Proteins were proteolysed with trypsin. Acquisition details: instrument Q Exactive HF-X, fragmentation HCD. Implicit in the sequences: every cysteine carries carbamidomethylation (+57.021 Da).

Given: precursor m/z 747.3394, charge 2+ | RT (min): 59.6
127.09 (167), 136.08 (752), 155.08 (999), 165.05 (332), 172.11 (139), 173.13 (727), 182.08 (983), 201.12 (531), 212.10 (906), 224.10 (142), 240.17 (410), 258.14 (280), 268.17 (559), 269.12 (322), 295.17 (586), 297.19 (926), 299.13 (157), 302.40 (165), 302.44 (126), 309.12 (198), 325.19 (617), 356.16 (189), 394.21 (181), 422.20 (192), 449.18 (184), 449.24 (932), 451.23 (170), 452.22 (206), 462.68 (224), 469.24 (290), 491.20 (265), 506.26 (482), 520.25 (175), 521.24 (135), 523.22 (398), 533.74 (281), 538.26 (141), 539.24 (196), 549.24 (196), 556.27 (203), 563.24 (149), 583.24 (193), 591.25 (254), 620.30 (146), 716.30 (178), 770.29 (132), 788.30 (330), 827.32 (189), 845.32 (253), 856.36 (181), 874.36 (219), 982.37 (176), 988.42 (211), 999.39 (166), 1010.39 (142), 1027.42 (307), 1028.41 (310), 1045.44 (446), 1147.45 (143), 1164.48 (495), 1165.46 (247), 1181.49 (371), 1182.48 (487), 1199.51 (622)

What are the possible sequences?
- SLGPNSCSANGPGLY: 99%

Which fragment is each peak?
int GP-CO 127.09, Imm-Y 136.08, int GP 155.08, a2+ 173.13, y1+ 182.08, b2+ 201.12, int PN 212.10, b3+ 258.14, int LGP 268.17, int GPN 269.12, y2+ 295.17, int PNS 299.13, int GPGL 325.19, int GPNS 356.16, y4+ 449.24, b5-H2O+ 451.23, b5-NH3+ 452.22, b5+ 469.24, y5+ 506.26, b6-H2O+ 538.26, b6+ 556.27, y6+ 620.30, b7+ 716.30, b9-H2O+ 856.36, b9+ 874.36, b10+ 988.42, b11-H2O+ 1027.42, b11-NH3+ 1028.41, b11+ 1045.44, b13-H2O+ 1181.49, b13-NH3+ 1182.48, b13+ 1199.51

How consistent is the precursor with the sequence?
Calculated m/z 747.3381 implies an error of +1.7 ppm.

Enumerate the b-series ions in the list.
b2, b3, b5, b6, b7, b9, b10, b11 and b13.

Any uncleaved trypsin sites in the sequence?
The peptide contains none.

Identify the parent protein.
Hemopexin (HPX, P02790), residues 412 to 426.